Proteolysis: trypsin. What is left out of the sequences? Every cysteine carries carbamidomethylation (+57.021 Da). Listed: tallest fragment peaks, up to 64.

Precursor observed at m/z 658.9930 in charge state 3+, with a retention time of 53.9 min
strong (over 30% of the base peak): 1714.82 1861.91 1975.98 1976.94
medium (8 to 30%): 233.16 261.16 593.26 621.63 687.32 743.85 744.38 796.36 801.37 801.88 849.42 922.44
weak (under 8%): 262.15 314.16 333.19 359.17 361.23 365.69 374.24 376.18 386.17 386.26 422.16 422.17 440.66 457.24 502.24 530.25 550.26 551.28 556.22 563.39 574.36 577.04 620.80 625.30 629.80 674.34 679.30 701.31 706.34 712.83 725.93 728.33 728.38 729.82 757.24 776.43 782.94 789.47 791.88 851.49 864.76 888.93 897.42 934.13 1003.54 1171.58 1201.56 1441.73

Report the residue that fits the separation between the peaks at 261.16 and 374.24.
gap=113.08; residue=leucine or isoleucine (L/I); residue mass=113.08

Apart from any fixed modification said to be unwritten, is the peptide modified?
No, there is none to report.

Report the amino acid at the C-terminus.
Lysine (K)

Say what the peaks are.
a(2) (233.16), b(2) (261.16), b(3) (374.24), internal FLD (376.18), y(3) (422.17), y(7) 2+ (457.24), y(4) (550.26), y(10)-H2O 2+ (620.80), y(10) 2+ (629.80), y(11) 2+ (687.32), y(12) 2+ (743.85), y(6) (776.43), y(13) 2+ (801.37), y(14)-NH3 2+ (849.42), y(15)-H2O 2+ (922.44), y(14) (1714.82), y(15) (1861.91)

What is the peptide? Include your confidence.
{"IFLDIDDETHIIKDCK": 0.99}

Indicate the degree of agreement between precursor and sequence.
The calculated m/z comes out at 658.9996, for an error of -9.9 ppm.

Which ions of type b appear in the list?
b2 and b3.